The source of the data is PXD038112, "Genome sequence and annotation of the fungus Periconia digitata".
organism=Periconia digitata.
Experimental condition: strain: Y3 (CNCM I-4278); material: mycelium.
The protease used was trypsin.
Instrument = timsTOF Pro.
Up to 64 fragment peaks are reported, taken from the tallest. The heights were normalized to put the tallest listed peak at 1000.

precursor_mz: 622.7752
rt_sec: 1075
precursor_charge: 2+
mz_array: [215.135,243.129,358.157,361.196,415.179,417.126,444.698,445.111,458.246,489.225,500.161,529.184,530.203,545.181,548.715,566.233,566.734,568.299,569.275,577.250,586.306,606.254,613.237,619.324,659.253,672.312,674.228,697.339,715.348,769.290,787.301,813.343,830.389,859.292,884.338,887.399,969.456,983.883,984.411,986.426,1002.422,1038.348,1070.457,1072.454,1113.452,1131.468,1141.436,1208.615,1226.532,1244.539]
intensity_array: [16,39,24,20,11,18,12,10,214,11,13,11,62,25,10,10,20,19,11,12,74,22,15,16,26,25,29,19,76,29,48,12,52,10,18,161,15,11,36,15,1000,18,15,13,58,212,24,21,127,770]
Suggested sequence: LEDGDEQPWR - confident
Monoisotopic mass: 1243.5469 Da
Error: -8.9 ppm
Backbone bonds with an ion: 9 of 9
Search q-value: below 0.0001
Source protein: Vacuolar protein sorting-associated protein (PDIGIT_LOCUS3501, A0A9W4U7I2)
Organism: Periconia digitata
Neutral mass: 1243.536 Da
Residues the ladder does not order: none
Peak labels: 1002.422 -> y8 | 1244.539 -> p | 458.246 -> y3 | 1131.468 -> y9 | 887.399 -> y7 | 715.348 -> y5 | 586.306 -> y4 | 530.203 -> b5 | 1113.452 -> y9-H2O | 830.389 -> y6 | 787.301 -> b7 | 243.129 -> b2 | 984.411 -> y8-H2O | 769.290 -> b7-H2O | 659.253 -> b6 | 358.157 -> b3 | 361.196 -> y2 | 568.299 -> y4-H2O | 697.339 -> y5-H2O | 417.126 -> int(EDGD) | 215.135 -> a2 | 1070.457 -> b9 | 813.343 -> y6-NH3 | 415.179 -> b4 | 569.275 -> y4-NH3 | 566.233 -> y9 2+